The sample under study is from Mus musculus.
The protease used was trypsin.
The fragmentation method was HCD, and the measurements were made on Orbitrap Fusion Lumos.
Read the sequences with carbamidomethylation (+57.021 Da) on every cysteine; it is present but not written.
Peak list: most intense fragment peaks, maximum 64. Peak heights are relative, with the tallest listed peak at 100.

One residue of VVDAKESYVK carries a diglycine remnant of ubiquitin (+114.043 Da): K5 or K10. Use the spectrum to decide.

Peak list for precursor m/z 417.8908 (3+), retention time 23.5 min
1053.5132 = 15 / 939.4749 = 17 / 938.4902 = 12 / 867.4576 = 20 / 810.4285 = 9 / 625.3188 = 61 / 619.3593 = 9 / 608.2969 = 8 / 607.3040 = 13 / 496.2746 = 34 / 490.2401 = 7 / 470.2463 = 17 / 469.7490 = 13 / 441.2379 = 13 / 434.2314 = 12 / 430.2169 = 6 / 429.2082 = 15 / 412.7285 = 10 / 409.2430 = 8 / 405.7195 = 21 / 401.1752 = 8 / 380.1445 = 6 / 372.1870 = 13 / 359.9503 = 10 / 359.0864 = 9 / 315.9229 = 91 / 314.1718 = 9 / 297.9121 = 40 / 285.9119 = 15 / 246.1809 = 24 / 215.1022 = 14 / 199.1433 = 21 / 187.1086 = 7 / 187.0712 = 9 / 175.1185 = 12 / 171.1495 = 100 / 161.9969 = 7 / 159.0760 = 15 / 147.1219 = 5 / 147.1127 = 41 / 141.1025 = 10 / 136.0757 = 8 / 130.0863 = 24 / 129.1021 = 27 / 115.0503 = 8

The site is K5, and the peptide is written VVDAK(gg)ESYVK. For y1 at 147.1127, y2 at 246.1809 and y3 at 409.2430, K5 gives a match and placement on K10 gives none.

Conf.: 0.99
Peak identities:
* 171.1495 = a2
* 625.3188 = y5
* 147.1127 = y1
* 496.2746 = y4
* 129.1021 = y1-H2O
* 246.1809 = y2
* 130.0863 = y1-NH3
* 199.1433 = b2
* 867.4576 = y6
* 159.0760 = internal DA-CO
* 429.2082 = internal DAK(gg)
* 1053.5132 = y8
* 215.1022 = internal VD
* 372.1870 = internal K(gg)E
* 469.7490 = y7^2
* 607.3040 = y5-H2O
* 434.2314 = y6^2
* 938.4902 = y7
* 187.0712 = internal DA
* 314.1718 = b3
* 136.0757 = imm. Y
* 409.2430 = y3
* 608.2969 = y5-NH3
* 187.1086 = internal VD-CO
* 380.1445 = internal ESY